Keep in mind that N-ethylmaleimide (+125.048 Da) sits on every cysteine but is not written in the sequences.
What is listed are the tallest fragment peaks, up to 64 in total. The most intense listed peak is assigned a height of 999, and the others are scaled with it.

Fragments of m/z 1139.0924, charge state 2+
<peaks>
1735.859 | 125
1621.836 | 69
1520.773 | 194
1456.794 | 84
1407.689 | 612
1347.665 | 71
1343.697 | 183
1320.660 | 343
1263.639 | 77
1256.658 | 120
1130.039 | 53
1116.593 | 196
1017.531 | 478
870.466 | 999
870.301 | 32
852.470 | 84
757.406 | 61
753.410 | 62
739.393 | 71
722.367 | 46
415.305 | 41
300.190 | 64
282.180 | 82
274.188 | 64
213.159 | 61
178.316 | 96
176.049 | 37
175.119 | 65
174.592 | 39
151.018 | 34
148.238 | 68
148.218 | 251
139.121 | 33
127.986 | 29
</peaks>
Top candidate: LVSLENTLSGM[Oxidation]VFPQEEIVR, confident
Calculated mass: 2276.1722 Da | Precursor mass error: -0.9 ppm | Explained intensity: 80% | Bonds covered: 13 of 19 | Measured neutral mass: 2276.170 Da | Stretches of unproven order: L1-V2, L4-E5, P14-I18
Peak assignments:
- y1+, 175.119
- b2+, 213.159
- y2+, 274.188
- b3-H2O+, 282.180
- b3+, 300.190
- b7-H2O+, 739.393
- b7+, 757.406
- b8-H2O+, 852.470
- y7+, 870.466
- y8+, 1017.531
- y9+, 1116.593
- y11-CH4SO+, 1256.658
- y10+, 1263.639
- y11+, 1320.660
- y12-CH4SO+, 1343.697
- y12+, 1407.689
- y13+, 1520.773
- y14+, 1621.836
- y15+, 1735.859

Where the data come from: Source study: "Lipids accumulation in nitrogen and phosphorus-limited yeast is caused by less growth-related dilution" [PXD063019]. Organisms in this study: Yarrowia lipolytica and Rhodotorula toruloides. The sample: strain: IFO0880; material: cells; method: label-free data-dependent acquisition, Orbitrap Fusion Lumos. Enzymatic digestion was performed using trypsin. The method of fragmentation was HCD.